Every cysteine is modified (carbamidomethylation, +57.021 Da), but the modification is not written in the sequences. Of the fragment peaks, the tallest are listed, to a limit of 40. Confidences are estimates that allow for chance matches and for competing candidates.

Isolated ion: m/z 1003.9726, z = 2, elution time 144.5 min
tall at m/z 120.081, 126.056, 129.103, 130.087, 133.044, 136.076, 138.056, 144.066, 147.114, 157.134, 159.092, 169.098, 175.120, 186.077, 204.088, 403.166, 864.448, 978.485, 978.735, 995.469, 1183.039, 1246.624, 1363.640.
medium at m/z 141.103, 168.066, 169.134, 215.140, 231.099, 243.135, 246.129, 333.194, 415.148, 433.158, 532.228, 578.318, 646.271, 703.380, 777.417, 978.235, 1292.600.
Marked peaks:
147.114  y1
333.194  y2
703.380  y5
1292.600  y10
1363.640  y11
243.135  b2
403.166  b3
129.103  y1-H2O
130.087  y1-NH3
215.140  a2
995.469  p-NH3++
133.044  immonium C(cam)
159.092  immonium W
Top candidate: LECLQANTDCVLQEWK, 0.90
Modified residues: only the fixed ones | Chemical formula: C85H135N23O29S2 | Precursor error: +3.4 ppm | Explained intensity: 28% | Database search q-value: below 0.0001 | Species: Bombyx mori | Observed mass: 2005.931 Da | Order taken from the database: L1-E2, L4-Q5, N7-V11, L12-E14

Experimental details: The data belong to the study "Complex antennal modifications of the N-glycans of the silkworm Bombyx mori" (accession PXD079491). Source species: Bombyx mori. Sample details: extract: HILIC glycopeptide enrichment, trypsin in-solution digest. Proteins were proteolysed with trypsin. Which instrument and fragmentation? Q Exactive HF and HCD.